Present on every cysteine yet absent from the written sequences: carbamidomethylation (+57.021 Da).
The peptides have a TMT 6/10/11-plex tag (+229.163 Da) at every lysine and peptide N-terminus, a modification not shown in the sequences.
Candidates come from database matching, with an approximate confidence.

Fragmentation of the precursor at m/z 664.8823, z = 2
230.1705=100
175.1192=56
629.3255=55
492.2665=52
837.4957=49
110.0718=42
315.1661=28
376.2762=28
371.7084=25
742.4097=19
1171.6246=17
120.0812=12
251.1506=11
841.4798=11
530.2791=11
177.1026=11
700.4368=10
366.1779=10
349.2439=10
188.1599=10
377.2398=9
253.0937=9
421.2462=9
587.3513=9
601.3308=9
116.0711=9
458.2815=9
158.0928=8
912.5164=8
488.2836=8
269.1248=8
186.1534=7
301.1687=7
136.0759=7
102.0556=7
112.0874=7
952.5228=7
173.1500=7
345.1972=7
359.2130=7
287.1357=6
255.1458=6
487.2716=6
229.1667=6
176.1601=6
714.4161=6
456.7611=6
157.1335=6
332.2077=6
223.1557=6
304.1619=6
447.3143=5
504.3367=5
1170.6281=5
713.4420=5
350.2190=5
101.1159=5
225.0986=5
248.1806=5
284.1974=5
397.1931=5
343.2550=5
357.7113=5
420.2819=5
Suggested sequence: FDHLVAIER (prob. 0.99)
Mods: only the fixed ones; Calculated mass: 1327.7451 Da; Explained intensity: 70%; Protein: D-glutamate cyclase, mitochondrial (Dglucy, Q8BH86); Protein positions: 429-437; Protein's organism: Mus musculus; Neutral mass: 1327.750 Da; Order not fixed by the main ion series: none
Annotation:
mz,ion
230.1705,cleaved tag
175.1192,y1
629.3255,b3
492.2665,b2
837.4957,y7
110.0718,imm. H
371.7084,b4++
742.4097,b4
120.0812,imm. F
251.1506,int HL
841.4798,b5
700.4368,y6
366.1779,int DHL
349.2439,a1
377.2398,b1
253.0937,int DH
421.2462,b5++
587.3513,y5
601.3308,a3
158.0928,y1-NH3
912.5164,b6
488.2836,y4
102.0556,imm. E
112.0874,imm. R-NH3
952.5228,y8
287.1357,y2-NH3
714.4161,a4
456.7611,b6++
223.1557,int HL-CO
304.1619,y2
350.2190,int HLV
225.0986,int DH-CO
284.1974,int LVA

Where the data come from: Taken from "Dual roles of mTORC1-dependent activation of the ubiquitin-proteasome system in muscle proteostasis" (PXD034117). Taxon: Mus musculus. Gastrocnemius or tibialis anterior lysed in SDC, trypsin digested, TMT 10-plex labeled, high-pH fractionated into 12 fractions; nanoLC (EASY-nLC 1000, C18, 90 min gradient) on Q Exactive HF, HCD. Sample conditions: material: skeletal muscle. The peptides come from proteins digested with trypsin. Measured on Q Exactive HF.